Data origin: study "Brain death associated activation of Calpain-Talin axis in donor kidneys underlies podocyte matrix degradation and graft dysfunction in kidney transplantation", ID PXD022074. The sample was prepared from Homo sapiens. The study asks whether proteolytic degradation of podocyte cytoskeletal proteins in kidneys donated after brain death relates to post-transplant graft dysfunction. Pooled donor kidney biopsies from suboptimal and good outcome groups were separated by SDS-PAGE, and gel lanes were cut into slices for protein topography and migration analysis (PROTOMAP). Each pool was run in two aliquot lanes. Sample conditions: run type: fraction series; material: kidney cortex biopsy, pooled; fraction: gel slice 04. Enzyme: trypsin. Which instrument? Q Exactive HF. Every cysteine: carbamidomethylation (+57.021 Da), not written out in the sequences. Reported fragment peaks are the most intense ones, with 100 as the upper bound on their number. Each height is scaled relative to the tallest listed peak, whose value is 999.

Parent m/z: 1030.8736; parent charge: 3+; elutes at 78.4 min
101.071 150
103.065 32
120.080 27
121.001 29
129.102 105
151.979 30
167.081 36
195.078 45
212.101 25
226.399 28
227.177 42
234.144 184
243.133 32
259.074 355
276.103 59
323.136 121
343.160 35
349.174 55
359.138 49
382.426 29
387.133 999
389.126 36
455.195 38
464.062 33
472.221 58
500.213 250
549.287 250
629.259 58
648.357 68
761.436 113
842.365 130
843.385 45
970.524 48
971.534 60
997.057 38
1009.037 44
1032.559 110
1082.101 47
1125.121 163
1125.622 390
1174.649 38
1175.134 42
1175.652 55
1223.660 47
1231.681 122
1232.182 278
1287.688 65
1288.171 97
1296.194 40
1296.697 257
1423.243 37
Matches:
- (pyro)-QM(ox)QLENVSVALEFLDRESIKLVSIDSK: probable, 90%
Calculated monoisotopic mass: 3089.5955 Da; Intensity explained: 77%; Bond coverage: 11 of 26; Neutral mass: 3089.599 Da; Residues whose order the peaks leave open: Q1-M2, S8-K20, S23-I24, S26-K27
Peak identities:
Imm-Q 101.071
Imm-F 120.080
y1-H2O 129.102
b2-CH4SO 195.078
y2 234.144
internal LE 243.133
b2 259.074
internal M(ox)Q 276.103
b3-CH4SO 323.136
internal ENV 343.160
y3 349.174
a3 359.138
b3 387.133
a4 472.221
b4 500.213
y5 549.287
b5 629.259
y6 648.357
y7 761.436
b7 842.365
y20++ 1125.121
y20++ 13C 1125.622
y21++ 1174.649
y22++ 1231.681
y22++ 13C 1232.182
y23-NH3++ 1287.688
y23++ 1296.194